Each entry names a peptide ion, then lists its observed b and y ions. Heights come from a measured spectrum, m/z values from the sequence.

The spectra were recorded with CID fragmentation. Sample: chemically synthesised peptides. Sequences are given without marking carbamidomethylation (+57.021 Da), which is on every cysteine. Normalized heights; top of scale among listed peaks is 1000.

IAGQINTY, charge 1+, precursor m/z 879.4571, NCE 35
	698.383, 1000 (b7)
	483.293, 828 (b5)
	597.336, 538 (b6)
	370.208, 430 (b4)
	695.336, 237 (y6)
	510.256, 118 (y4)
	397.172, 54 (y3)
	638.314, 54 (y5)
	766.373, 43 (y7)
	283.129, 21 (y2)

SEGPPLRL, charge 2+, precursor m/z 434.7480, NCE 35
	652.414, 1000 (y6)
	369.201, 580 (b7++)
	217.082, 460 (b2)
	326.711, 330 (y6++)
	298.200, 250 (y5++)
	595.393, 160 (y5)
	498.340, 120 (y4)
	274.103, 90 (b3)
	288.203, 40 (y2)
	581.293, 30 (b6)
	132.102, 20 (y1)
	737.394, 20 (b7)
	371.156, 10 (b4)
	391.232, 10 (y7++)
	401.287, 10 (y3)

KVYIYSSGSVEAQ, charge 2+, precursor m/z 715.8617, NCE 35
	1284.647, 1000 (b12)
	667.381, 930 (b5)
	927.405, 910 (y9)
	1213.610, 820 (b11)
	504.318, 770 (b4)
	764.342, 730 (y8)
	1084.567, 630 (b10)
	642.827, 490 (b12++)
	677.310, 320 (y7)
	754.413, 290 (b6)
	1040.490, 290 (y10)
	841.445, 260 (b7)
	985.499, 220 (b9)
	218.114, 170 (y2)
	590.278, 170 (y6)
	607.309, 170 (b11++)
	1203.553, 160 (y11)
	347.156, 140 (y3)
	391.234, 140 (b3)
	446.225, 100 (y4)
	898.467, 100 (b8)
	533.257, 60 (y5)
	1302.621, 60 (y12)
	228.171, 30 (b2)

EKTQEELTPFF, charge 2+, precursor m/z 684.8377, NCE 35
	410.207, 1000 (y3)
	959.468, 830 (b8)
	511.255, 540 (y4)
	602.298, 410 (b10++)
	858.420, 320 (b7)
	313.155, 150 (y2)
	616.294, 90 (b5)
	753.382, 80 (y6)
	624.339, 60 (y5)
	745.336, 60 (b6)
	1111.531, 60 (y9)
	882.424, 50 (y7)
	1203.589, 50 (b10)
	528.764, 40 (b9++)
	487.251, 30 (b4)
	620.316, 30 (y10++)
	258.145, 10 (b2)
	359.193, 10 (b3)
	1010.483, 10 (y8)
	1056.521, 10 (b9)

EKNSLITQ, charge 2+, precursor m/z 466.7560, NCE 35
	459.220, 1000 (b4)
	248.124, 797 (y2)
	361.208, 188 (y3)
	393.721, 125 (b7++)
	147.076, 109 (y1)
	685.388, 78 (b6)
	230.114, 47 (b4++)
	572.304, 47 (b5)
	372.188, 31 (b3)
	675.367, 31 (y6)
	343.198, 16 (b6++)
	786.436, 16 (b7)

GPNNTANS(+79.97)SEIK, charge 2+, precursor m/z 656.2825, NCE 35
	828.350, 1000 (y7)
	757.313, 580 (y6)
	929.398, 490 (y8)
	260.197, 410 (y2)
	383.167, 350 (b4)
	555.252, 350 (b6)
	1165.452, 350 (b11)
	484.215, 290 (b5)
	1043.441, 280 (y9)
	643.270, 240 (y5)
	579.245, 190 (y10++)
	1052.368, 160 (b10)
	669.295, 130 (b7)
	1157.483, 130 (y10)
	389.239, 110 (y3)
	522.224, 110 (y9++)
	269.124, 100 (b3)
	465.202, 50 (y8++)
	414.679, 30 (y7++)
	476.271, 20 (y4)
	836.293, 10 (b8)
	923.325, 10 (b9)

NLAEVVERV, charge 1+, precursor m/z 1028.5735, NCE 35
	601.367, 1000 (y5)
	911.495, 860 (b8)
	527.282, 330 (b5)
	502.298, 320 (y4)
	428.214, 240 (b4)
	626.351, 200 (b6)
	914.531, 140 (y8)
	801.446, 110 (y7)
	730.409, 80 (y6)
	755.393, 80 (b7)
	299.171, 50 (b3)
	403.230, 50 (y3)